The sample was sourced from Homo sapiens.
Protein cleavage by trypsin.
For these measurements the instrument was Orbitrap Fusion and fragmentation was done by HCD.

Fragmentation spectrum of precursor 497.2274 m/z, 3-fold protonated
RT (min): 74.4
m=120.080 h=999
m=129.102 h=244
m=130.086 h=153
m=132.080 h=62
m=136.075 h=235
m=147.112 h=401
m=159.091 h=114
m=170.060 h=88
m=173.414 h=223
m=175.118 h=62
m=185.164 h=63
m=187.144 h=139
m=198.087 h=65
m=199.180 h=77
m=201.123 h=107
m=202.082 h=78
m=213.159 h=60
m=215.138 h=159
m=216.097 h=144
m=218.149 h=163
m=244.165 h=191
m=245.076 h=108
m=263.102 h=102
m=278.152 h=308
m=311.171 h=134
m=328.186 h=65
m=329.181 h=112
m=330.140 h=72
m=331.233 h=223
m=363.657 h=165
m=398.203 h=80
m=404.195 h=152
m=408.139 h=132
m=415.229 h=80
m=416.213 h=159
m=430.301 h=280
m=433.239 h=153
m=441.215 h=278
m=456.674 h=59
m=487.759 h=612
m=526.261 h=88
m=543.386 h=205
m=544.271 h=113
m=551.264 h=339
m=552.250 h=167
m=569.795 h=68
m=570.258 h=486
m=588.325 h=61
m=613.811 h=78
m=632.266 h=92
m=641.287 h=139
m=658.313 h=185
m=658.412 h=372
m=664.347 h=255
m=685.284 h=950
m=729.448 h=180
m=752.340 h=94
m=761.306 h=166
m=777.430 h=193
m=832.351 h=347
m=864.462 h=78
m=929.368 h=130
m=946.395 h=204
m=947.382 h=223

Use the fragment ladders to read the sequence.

The uncharged mass of the precursor at m/z 497.2274 (3+) is 1488.660 Da.

From the C-terminus, the y series, with water plus one proton (19.018) as its origin:
y1 147.112: +128.094 = K
y2 278.152: +131.040 = M
y3 441.215: +163.063 = Y
y4 570.258: +129.043 = E
y5 685.284: +115.026 = D
y6 832.351: +147.067 = F
y7 946.395: +114.044 = N
Delta (MH+ - last y): 543.27 = a gap that this step does not resolve

For the b series, read from the N-terminus and start from a proton (1.007):
b2 215.138: +214.131 = possibly L/I + T
b3 329.181: +114.043 = N
b4 416.213: +87.032 = S
b5 544.271: +128.058 = Q
b6 658.313: +114.042 = N

Combined: [214.131 Da]NSQNFDEYMK. These steps give only the mass of each gap.

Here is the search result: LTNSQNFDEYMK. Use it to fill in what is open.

LT weighs 214.132, for the gap of 214.131.
Whole peptide: calculated 1488.655 Da, measured 1488.660.

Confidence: very high
Peak identities:
- immonium F, 120.080
- y1-H2O, 129.102
- y1-NH3, 130.086
- immonium Y, 136.075
- y1, 147.112
- a2, 187.144
- int TN-H2O, 198.087
- int NS, 202.082
- b2, 215.138
- int TN, 216.097
- int DE, 245.076
- int FD, 263.102
- y2, 278.152
- b3-H2O, 311.171
- b3, 329.181
- int NSQ, 330.140
- b4-H2O, 398.203
- int DEY, 408.139
- b4, 416.213
- y3, 441.215
- b5-H2O, 526.261
- b5, 544.271
- y4-H2O, 552.250
- y4, 570.258
- b6-NH3, 641.287
- b6, 658.313
- y5, 685.284
- y6, 832.351
- y7-NH3, 929.368
- y7, 946.395
Likely also present: WKDSDEADLVLAK, charge 3, m/z 497.26; its peaks: y2 218.149, y3 331.233, y4 430.301, y5 543.386, b5 632.266, y6 658.412, y7 729.448, b6 761.306